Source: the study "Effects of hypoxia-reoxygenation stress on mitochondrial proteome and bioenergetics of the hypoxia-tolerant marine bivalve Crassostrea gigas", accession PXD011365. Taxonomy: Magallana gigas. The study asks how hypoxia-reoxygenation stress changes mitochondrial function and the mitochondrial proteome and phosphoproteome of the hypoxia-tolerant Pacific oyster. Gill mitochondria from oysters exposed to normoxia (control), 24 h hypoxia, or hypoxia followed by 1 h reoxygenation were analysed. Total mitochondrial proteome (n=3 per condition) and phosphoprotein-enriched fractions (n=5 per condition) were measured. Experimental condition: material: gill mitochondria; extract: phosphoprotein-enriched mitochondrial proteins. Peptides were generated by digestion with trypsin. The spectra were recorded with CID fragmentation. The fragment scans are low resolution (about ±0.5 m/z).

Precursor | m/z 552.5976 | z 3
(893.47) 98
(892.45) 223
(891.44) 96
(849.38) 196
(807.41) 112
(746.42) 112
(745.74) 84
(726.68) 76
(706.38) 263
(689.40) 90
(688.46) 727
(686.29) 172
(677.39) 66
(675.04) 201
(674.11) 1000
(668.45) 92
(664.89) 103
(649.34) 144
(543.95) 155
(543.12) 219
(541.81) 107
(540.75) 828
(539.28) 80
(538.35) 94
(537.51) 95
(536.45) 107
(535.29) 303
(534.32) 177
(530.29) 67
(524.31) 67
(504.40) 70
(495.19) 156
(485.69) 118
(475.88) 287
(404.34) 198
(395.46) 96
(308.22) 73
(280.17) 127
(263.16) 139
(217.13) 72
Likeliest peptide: FDYIFYTGNTMVGK
ID confidence: confident
Modified residues: none | Elemental formula: C78H110N16O22S | Precursor mass error: +0.5 ppm | Explained intensity: 42% | Bonds covered: 8 of 13 | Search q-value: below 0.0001
Peak annotations:
(893.47) 98 <n/a>
(892.45) 223 <n/a>
(891.44) 96 <n/a>
(849.38) 196 <b6>
(807.41) 112 <y8>
(746.42) 112 <n/a>
(745.74) 84 <n/a>
(726.68) 76 <b12^2>
(706.38) 263 <y7>
(689.40) 90 <n/a>
(688.46) 727 <y12-18^2>
(686.29) 172 <b5>
(677.39) 66 <b11^2>
(675.04) 201 <n/a>
(674.11) 1000 <n/a>
(668.45) 92 <n/a>
(664.89) 103 <n/a>
(649.34) 144 <y6>
(543.95) 155 <n/a>
(543.12) 219 <n/a>
(541.81) 107 <n/a>
(540.75) 828 <n/a>
(539.28) 80 <n/a>
(538.35) 94 <n/a>
(537.51) 95 <n/a>
(536.45) 107 <y5 13C>
(535.29) 303 <y5>
(534.32) 177 <n/a>
(530.29) 67 <n/a>
(524.31) 67 <n/a>
(504.40) 70 <b8^2>
(495.19) 156 <b8-18^2>
(485.69) 118 <y9^2>
(475.88) 287 <b7^2>
(404.34) 198 <y8^2>
(395.46) 96 <n/a>
(308.22) 73 <n/a>
(280.17) 127 <n/a>
(263.16) 139 <b2>
(217.13) 72 <n/a>